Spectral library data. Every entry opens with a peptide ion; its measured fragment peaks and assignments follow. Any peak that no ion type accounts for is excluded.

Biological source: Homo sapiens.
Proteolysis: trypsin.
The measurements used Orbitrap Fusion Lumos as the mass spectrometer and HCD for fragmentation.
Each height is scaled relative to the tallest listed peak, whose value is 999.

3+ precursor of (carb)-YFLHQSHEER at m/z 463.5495
136.076 738 Imm-Y
175.119 130 y1
179.081 517 a1
207.076 143 b1
251.150 199 LH internal
266.124 97 HQ internal
304.161 159 y2
308.142 91 y7+++
384.175 80 y6-H2O++
384.667 90 y6-NH3++
394.860 83 y9+++
398.218 96 FLH internal
433.204 116 y3
449.214 141 b3-H2O
457.874 109 prec-NH3+++
461.709 999 y7++
518.251 541 y8++
570.263 104 y4
591.785 506 y9++
657.294 346 y5
768.326 62 y6-NH3
785.352 479 y6
922.411 139 y7
Conf.: fairly confident, 85%

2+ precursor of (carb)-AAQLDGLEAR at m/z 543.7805
115.050 172 b1
175.119 262 y1
186.087 195 b2
246.156 180 y2
314.146 230 b3
375.198 144 y3
442.235 288 y8-H2O++
660.330 954 y6
773.414 999 y7
884.446 183 y8-NH3
901.472 212 y8
Conf.: fairly confident, 85%

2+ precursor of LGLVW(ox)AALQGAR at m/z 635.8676
171.113 58 b2
175.119 74 y1
270.181 27 GLV internal
274.118 30 W(ox)A internal
284.196 298 b3
302.150 47 VW(ox) internal
303.177 75 y3
355.270 111 a4
373.187 32 VW(ox)A internal
383.265 43 b4
415.234 28 LVW(ox) internal
431.236 81 y4
444.224 27 VW(ox)AA internal
444.738 79 y8++
458.239 28 W(ox)AAL internal
472.254 31 GLVW(ox) internal
544.320 130 y5
585.338 38 b5
615.356 235 y6
686.393 629 y7
888.467 999 y8
987.535 279 y9
1157.638 69 y11
Conf.: fairly confident, 90%